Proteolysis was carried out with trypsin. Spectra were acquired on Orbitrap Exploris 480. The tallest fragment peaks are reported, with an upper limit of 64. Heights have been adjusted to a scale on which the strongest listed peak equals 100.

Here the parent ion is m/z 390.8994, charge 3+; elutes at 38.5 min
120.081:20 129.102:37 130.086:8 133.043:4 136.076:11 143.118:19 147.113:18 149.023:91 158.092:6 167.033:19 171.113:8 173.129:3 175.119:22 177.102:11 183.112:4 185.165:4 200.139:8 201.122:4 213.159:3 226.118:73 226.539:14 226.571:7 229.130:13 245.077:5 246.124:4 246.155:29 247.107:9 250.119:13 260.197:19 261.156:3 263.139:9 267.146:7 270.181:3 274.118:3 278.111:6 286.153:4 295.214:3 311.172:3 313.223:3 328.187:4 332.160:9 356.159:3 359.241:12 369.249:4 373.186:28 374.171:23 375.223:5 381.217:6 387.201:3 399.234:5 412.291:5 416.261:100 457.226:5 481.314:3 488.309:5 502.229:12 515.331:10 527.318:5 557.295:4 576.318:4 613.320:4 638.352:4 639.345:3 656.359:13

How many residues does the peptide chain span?
Peptide length = 11 residues.

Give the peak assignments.
- 175.119: y1+
- 246.155: y2+
- 359.241: y3+
- 416.261: y4+
- 515.331: y5+
- 200.139: b2+
- 313.223: b3+
- 412.291: b4+
- 527.318: b5+
- 656.359: b6+
- 158.092: y1-NH3+
- 229.130: y2-NH3+
- 399.234: y4-NH3+
- 183.112: b2-NH3+
- 295.214: b3-H2O+
- 638.352: b6-H2O+
- 270.181: VGI internal
- 328.187: LVD internal
- 457.226: LVDE internal

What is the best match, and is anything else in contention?
* AKLVDEVGIAR (confidence 99%)

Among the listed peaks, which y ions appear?
y1, y2, y3, y4 and y5.

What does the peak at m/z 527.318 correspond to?
The ion observed at m/z 527.318 is b5+. It represents the first 5 residues (AKLVD), charge 1+.